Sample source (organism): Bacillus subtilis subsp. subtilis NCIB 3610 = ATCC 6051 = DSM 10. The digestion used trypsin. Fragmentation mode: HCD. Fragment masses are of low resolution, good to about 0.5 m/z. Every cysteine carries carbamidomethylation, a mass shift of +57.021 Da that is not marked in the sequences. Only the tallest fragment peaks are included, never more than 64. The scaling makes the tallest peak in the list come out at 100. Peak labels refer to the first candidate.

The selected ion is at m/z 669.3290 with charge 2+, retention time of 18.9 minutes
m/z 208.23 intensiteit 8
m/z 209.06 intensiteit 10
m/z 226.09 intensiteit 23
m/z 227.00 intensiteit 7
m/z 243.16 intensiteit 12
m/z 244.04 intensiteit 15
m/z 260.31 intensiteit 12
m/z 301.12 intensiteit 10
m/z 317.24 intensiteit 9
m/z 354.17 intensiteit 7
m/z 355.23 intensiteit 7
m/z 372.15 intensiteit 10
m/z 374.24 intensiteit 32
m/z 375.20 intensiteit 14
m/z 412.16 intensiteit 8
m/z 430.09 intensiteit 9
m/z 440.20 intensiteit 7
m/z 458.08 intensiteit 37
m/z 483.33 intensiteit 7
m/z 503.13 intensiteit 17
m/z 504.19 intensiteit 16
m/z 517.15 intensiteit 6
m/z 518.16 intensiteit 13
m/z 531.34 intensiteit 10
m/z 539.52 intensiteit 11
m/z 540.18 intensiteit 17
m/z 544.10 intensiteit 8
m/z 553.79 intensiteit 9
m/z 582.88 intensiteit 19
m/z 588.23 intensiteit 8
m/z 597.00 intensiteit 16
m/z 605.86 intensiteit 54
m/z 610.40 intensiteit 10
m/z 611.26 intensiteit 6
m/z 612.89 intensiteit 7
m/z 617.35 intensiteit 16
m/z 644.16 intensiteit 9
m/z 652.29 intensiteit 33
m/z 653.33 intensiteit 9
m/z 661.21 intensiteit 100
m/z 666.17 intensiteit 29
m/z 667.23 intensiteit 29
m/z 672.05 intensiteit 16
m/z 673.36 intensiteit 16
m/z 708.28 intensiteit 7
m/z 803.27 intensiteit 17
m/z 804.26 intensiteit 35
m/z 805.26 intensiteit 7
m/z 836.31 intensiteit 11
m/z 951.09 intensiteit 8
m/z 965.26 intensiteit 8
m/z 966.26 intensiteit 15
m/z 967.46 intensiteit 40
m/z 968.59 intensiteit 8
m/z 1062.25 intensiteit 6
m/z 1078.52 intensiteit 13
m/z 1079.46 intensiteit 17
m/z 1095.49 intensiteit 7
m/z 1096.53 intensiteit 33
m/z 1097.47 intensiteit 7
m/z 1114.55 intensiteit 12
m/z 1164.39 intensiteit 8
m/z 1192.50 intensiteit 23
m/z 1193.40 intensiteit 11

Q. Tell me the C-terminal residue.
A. K, lysine.

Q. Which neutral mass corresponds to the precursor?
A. A neutral mass of 1336.643 Da follows from (m/z − 1.00728) × 2.

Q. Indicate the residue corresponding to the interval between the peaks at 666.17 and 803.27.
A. gap=137.10; residue=histidine (H); residue mass=137.06

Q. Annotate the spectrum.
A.
ion	m/z
y(3) +GIK	317.24
y(4) +G	374.24
y(5) +E	503.13
y(6) +Y	666.17
y(7) +H	803.27
y(8) +Y	966.26
y(9) +E	1095.49
b(3) +KNE	372.15
b(5) +YH	672.05
b(2)-NH3	226.09
b(3)-H2O	354.17
b(4)-H2O	517.15
b(4)-NH3	518.16
precursor-NH3^2+	661.21

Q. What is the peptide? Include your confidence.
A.
1) KNEYHYEGGIK, 0.99

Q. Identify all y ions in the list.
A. y3, y4, y5, y6, y7, y8 and y9.